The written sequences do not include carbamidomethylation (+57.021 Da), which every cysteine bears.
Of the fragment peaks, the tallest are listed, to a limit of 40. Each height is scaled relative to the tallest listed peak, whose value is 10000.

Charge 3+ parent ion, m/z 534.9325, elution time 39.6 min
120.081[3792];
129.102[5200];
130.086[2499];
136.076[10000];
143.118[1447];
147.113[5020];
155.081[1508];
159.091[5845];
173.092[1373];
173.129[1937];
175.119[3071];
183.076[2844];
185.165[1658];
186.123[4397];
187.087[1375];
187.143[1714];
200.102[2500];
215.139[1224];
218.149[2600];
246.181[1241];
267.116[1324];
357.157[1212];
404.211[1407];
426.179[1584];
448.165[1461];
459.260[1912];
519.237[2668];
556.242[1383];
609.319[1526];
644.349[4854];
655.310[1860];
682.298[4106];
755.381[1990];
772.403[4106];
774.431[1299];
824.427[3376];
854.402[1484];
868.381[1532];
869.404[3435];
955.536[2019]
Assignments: y1 +R (175.119), y4 +NVA (459.260), y6 +GQ (644.349), y7 +Q (772.403), b4 (448.165), y7-NH3 (755.381)
Candidates, best first:
  MGCVIQAAQGQNVAR (prob. 90%)
Elemental formula: C64H111N23O21S2
Theoretical neutral mass: 1601.7766 Da
Precursor mass error: -0.6 ppm
Bond coverage: 5 of 14
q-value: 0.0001
Precursor neutral mass: 1601.776 Da
Residues the ladder does not order: M1-V4, I5-A8, G10-Q11, N12-A14

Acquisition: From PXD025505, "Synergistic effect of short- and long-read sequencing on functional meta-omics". Recorded for this sample: organism: human gut metagenome; material: feces; clinical group: healthy; extract: protein fraction from sequential DNA/RNA/protein extraction, in-gel tryptic digest. Digestion was done with trypsin. Mass spectrometer: Q Exactive HF.